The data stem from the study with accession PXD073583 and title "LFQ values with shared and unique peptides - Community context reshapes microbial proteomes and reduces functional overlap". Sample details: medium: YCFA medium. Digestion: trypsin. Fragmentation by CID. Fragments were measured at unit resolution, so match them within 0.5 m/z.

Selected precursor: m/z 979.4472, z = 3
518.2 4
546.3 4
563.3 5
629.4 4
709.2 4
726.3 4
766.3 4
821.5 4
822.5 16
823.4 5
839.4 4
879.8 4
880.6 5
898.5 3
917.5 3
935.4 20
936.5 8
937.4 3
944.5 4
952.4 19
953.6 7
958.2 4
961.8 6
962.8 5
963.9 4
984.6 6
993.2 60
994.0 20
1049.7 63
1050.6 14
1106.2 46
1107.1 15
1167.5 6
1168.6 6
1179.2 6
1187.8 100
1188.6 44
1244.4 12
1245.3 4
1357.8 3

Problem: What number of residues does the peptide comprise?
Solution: It has 24 residues.

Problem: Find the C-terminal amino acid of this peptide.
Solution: Arginine (R)

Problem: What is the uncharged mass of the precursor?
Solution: 2935.320 Da, where the mass equals 3 times (m/z − 1.00728).

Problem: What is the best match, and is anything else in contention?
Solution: YDGNIYLIPEDNYAQWTNHGFSYR (confidence 99%)

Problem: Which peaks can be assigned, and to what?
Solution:
- 546.3: b5-NH3
- 563.3: b5
- 629.4: y5
- 709.2: b6-NH3
- 726.3: b6
- 766.3: y6
- 822.5: y13++ or b7-NH3
- 839.4: b7
- 935.4: b8-NH3 or y15-H2O++
- 944.5: y15++
- 952.4: b8
- 953.6: b8 iso1
- 993.2: y16++
- 1049.7: y17++
- 1106.2: y18++
- 1167.5: y9
- 1168.6: y9 iso1
- 1187.8: y19++
- 1244.4: y20++

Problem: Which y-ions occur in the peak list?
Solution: y5, y6, y9, y15, y16, y17, y18, y19 and y20.

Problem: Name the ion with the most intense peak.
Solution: The ion at m/z 1187.8 is y19++, corresponding to the last 19 residues (YLIPEDNYAQWTNHGFSYR), charge 2+.

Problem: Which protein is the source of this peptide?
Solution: ABC-type glycerol-3-phosphate transport system, substrate-binding protein (SAMN02745229_00289, A0A1M5QET9, Butyrivibrio fibrisolvens), residues 156 to 179.